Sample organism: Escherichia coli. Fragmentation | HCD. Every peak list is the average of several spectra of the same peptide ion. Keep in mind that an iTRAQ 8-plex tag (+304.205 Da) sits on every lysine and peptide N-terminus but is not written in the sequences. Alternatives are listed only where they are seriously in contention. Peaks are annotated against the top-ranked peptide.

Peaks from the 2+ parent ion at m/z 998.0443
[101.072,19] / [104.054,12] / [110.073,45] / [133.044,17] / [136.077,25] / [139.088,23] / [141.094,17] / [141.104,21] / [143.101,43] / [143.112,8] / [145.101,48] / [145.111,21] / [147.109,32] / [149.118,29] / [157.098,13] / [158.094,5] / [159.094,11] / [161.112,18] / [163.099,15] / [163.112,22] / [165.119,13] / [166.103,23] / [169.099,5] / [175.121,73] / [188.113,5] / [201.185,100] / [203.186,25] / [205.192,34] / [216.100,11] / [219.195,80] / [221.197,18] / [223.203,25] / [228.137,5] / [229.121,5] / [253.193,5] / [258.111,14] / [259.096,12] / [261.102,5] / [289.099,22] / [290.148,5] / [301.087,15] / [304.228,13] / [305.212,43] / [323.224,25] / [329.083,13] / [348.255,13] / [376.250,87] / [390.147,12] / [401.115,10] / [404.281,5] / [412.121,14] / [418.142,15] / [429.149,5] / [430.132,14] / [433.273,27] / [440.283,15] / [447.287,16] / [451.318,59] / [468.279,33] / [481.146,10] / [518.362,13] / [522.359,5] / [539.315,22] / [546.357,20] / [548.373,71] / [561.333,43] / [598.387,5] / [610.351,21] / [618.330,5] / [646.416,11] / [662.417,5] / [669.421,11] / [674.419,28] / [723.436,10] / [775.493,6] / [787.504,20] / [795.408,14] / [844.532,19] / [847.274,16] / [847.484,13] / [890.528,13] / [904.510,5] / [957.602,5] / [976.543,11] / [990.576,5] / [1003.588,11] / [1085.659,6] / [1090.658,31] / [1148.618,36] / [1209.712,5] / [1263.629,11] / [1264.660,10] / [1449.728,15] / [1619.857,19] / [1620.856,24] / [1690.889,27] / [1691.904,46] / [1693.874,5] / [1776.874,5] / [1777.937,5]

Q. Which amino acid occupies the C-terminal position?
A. Arginine, R.

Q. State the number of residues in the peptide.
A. 16 amino acid residues.

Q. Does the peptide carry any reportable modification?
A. No modification to report.

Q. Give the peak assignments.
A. 175.121 y1, 290.148 y2, 618.330 y5, 1148.618 y10, 1263.629 y11, 1449.728 y13, 1619.857 y15, 376.250 b1, 433.273 b2, 546.357 b3, 847.484 b6, 904.510 b7, 1003.588 b8, 1264.660 b10, 158.094 y1-NH3, 348.255 a1, 518.362 a3, 305.212 intact tag, 1620.856 y15 isotope

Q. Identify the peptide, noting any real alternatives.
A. AGLSVDGVFNLTNIDR
Confidence: confident, 99%

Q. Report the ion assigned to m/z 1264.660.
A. The ion at m/z 1264.660 is b10, corresponding to the first 10 residues (AGLSVDGVFN), charge 1+.

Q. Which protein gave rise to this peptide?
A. Carbamoyl phosphate synthase large chain (carB, P00968), residues 445 to 460.